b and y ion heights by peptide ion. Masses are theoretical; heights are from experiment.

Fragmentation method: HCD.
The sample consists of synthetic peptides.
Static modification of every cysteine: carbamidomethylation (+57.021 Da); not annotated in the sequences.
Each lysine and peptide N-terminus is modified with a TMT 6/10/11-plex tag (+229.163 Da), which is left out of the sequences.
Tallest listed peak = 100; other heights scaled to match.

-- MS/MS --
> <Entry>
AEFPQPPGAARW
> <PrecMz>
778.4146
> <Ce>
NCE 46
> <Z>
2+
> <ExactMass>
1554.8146
#mass/charge|Abund|Ion
430.250|100|b2
577.318|70|b3
301.207|46|b1
754.399|20|y7
802.430|18|b5
979.511|12|y9
657.347|10|y6
674.371|8|b4
1126.579|6|y10
361.198|5|y2
205.097|3|y1
432.235|3|y3
490.259|2|y9++
503.272|2|y4
560.294|2|y5
882.458|2|y8
1195.631|2|b10
1255.622|2|y11

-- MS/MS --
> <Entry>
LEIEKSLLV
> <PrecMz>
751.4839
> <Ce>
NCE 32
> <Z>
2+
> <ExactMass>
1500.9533
#mass/charge|Abund|Ion
692.944|100|b8++
636.402|80|b7++
579.860|25|b6++
472.297|17|b2
343.254|16|b1
536.344|13|b5++
714.424|11|b4
1159.714|11|y8
580.360|10|y8++
788.544|9|y5
1030.671|9|y7
917.587|8|y6
585.381|6|b3
231.170|3|y2
344.254|1|y3

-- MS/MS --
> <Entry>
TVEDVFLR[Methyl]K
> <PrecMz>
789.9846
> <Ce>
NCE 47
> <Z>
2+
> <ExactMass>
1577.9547
#mass/charge|Abund|Ion
674.356|100|b4
376.276|88|y1
331.218|78|b1
773.424|24|b5
430.286|23|b2
559.329|21|b3
905.613|14|y5
920.493|13|b6
1033.577|4|b7
546.393|3|y2
1020.640|2|y6

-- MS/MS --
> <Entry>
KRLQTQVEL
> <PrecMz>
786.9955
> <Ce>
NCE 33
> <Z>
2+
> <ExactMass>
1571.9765
#mass/charge|Abund|Ion
721.448|100|b8++
656.927|43|b7++
607.393|35|b6++
492.840|10|b4++
543.363|7|b5++
587.428|4|b1
986.563|3|y8
1312.847|3|b7
360.213|2|y3
743.529|2|b2

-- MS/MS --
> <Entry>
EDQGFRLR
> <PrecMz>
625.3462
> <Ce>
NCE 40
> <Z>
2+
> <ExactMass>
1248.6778
#mass/charge|Abund|Ion
474.240|100|b2
175.119|94|y1
359.213|29|b1
776.453|26|y6
659.320|24|b4
481.748|23|b6++
388.730|21|y6++
288.203|17|y2
538.290|13|b7++
602.298|13|b3
806.388|13|b5
446.243|8|y7++
891.480|7|y7
962.489|6|b6
648.394|4|y5
444.304|3|y3